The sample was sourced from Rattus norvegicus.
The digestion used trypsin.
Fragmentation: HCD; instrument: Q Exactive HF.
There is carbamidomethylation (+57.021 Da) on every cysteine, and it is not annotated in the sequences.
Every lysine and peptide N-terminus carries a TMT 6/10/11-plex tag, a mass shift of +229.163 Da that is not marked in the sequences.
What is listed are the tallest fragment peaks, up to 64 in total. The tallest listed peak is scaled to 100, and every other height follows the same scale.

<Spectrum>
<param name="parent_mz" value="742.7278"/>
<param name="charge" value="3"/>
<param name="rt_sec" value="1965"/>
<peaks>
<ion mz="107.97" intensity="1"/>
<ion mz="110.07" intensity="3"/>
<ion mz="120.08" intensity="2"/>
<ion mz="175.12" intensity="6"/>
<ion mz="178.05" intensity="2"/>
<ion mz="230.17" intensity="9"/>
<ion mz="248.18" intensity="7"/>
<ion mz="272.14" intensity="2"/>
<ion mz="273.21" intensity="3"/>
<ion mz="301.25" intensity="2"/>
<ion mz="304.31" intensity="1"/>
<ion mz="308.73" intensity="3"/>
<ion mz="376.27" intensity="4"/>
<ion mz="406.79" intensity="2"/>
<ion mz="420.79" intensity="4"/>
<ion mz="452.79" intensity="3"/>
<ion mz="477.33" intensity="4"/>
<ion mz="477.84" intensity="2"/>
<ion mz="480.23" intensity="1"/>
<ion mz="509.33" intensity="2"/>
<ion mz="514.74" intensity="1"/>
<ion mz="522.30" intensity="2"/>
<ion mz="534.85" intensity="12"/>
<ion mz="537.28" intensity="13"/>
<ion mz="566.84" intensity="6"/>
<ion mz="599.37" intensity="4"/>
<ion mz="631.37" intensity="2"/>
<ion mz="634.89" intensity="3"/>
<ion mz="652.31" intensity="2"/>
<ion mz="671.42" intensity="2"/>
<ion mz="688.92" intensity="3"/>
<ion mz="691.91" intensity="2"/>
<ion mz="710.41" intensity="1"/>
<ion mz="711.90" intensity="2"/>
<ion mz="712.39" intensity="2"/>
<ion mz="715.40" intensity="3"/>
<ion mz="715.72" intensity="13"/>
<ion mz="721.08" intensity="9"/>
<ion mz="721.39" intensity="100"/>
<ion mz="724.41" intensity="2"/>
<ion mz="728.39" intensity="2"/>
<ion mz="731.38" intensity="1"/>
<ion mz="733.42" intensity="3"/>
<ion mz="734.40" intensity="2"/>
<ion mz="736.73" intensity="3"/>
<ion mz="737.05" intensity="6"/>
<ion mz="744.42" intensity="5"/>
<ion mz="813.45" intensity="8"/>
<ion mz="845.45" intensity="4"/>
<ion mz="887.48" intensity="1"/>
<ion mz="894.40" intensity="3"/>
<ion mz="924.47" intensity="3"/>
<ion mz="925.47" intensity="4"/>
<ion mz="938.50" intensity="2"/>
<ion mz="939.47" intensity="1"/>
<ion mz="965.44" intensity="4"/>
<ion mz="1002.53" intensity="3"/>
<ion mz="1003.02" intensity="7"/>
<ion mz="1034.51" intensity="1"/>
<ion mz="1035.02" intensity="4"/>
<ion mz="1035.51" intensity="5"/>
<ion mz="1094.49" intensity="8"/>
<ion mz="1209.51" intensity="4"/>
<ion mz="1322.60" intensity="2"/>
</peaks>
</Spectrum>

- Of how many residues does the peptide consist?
  Residues: 15.

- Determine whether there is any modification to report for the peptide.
  Yes (oxidation on M1).

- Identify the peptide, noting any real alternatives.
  {"M[Oxidation]KGLIDEANQDFTNR": "very high"}

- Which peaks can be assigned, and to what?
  [(120.08, "Imm-F"), (175.12, "y1"), (230.17, "tag ion"), (272.14, "y2-NH3"), (452.79, "b4²⁺"), (509.33, "b5²⁺"), (537.28, "y4"), (566.84, "b6²⁺"), (631.37, "b7²⁺"), (652.31, "y5"), (721.39, "prec-CH4SO³⁺"), (736.73, "prec-H2O³⁺"), (737.05, "prec-NH3³⁺"), (845.45, "b11²⁺"), (894.40, "y7"), (965.44, "y8"), (1094.49, "y9"), (1209.51, "y10"), (1322.60, "y11")]

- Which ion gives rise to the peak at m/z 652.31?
  It is y5 at m/z 652.31: the last 5 residues (DFTNR), charge 1+.

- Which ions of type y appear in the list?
  y1, y4, y5, y7, y8, y9, y10 and y11.

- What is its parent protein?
  Fibrinogen alpha chain (Fga, P06399), residues 71 to 85.